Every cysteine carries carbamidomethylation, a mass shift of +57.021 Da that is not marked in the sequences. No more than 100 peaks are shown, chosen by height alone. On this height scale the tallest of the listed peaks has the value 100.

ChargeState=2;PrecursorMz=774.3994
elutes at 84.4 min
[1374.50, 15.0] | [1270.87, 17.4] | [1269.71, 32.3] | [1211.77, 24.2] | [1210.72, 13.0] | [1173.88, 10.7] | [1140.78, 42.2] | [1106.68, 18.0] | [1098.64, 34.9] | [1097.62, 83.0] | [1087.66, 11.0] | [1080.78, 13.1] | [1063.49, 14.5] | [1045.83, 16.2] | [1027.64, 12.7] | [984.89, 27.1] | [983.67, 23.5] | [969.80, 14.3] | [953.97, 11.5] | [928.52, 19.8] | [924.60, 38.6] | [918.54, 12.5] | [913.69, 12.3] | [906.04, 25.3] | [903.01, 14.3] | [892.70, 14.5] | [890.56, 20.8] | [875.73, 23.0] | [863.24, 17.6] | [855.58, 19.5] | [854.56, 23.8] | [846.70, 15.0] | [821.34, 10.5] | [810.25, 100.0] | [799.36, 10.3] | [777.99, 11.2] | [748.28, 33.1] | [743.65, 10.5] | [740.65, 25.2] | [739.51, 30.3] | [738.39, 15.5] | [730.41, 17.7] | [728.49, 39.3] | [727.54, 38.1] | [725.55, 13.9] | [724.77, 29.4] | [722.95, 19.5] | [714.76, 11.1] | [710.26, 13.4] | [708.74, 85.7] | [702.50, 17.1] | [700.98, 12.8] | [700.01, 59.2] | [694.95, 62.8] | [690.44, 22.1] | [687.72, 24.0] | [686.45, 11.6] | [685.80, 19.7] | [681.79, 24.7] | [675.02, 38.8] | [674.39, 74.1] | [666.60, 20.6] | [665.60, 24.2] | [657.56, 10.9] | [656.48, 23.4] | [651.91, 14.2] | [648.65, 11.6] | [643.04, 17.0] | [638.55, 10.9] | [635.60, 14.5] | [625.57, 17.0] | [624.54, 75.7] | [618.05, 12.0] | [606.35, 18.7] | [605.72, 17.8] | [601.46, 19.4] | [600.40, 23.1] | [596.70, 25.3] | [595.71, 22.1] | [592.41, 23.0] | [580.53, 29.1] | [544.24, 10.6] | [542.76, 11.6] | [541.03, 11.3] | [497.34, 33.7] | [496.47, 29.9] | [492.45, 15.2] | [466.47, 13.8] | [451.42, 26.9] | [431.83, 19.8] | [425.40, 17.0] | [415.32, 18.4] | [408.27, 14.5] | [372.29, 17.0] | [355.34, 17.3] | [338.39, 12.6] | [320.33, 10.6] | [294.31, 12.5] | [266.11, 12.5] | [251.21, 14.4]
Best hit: VTHLNEDDKAHLR 99%
PTMs: none
Formula: C65H106N22O22
Theoretical neutral mass: 1546.7852 Da
Precursor mass error: -0.6 ppm
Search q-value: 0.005
Species: Drosophila melanogaster
Precursor neutral mass: 1546.784 Da
Identified fragments: 320.33 -> b3-H2O | 338.39 -> b3 | 425.40 -> y3 | 451.42 -> b4 | 492.45 -> y8²⁺ | 496.47 -> y4 | 624.54 -> y5 | 625.57 -> y5 13C | 674.39 -> y11²⁺ | 739.51 -> y6 | 854.56 -> y7 | 924.60 -> b8 | 983.67 -> y8 | 1097.62 -> y9 | 1098.64 -> y9 13C | 1106.68 -> b10-NH3 | 1210.72 -> y10

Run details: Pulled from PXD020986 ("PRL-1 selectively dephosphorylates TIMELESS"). The sample analysed here came from Drosophila melanogaster. Experimental condition: strain: S2; material: cells, immunoprecipitated gel band. Proteins were proteolysed with trypsin. Data were collected with CID fragmentation on LTQ Orbitrap Elite. Fragment masses are of low resolution, good to about 0.5 m/z.